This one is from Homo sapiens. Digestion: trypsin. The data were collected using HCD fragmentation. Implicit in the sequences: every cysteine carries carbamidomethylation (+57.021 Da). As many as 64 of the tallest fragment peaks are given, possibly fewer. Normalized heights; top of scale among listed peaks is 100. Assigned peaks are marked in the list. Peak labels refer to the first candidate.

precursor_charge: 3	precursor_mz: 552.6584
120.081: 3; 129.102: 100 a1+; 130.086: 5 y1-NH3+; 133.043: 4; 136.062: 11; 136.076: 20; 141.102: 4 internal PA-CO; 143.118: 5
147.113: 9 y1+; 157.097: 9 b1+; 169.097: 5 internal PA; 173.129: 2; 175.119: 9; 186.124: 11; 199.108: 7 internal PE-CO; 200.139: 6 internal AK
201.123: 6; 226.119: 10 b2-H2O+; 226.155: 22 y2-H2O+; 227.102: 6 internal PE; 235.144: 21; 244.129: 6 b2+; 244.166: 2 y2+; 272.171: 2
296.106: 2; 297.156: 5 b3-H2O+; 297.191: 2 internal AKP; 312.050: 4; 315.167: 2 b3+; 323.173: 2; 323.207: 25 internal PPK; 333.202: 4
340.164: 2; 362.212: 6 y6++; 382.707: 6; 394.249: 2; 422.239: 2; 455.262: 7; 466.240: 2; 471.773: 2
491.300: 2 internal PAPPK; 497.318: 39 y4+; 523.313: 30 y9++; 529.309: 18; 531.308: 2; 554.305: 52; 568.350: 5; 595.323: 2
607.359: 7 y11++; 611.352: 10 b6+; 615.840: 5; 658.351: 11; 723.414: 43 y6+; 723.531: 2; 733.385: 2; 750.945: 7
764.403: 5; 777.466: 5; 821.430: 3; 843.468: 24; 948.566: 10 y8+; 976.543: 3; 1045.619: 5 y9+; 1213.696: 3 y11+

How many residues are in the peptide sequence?
A total of 15 residues.

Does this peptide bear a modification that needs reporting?
Yes, it has carbamylation on the N-terminus.

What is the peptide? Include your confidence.
(carb)-LSAKPAPPKPEPRPK
Estimated probability: 0.99

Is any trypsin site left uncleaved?
No missed cleavages.

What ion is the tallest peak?
For m/z 129.102, the assignment is a1+: the first residue (L), charge 1+, minus CO.

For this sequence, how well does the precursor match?
Using the theoretical m/z of 552.6579, one obtains an error of +0.9 ppm.

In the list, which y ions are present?
y1, y2, y4, y6, y8, y9 and y11.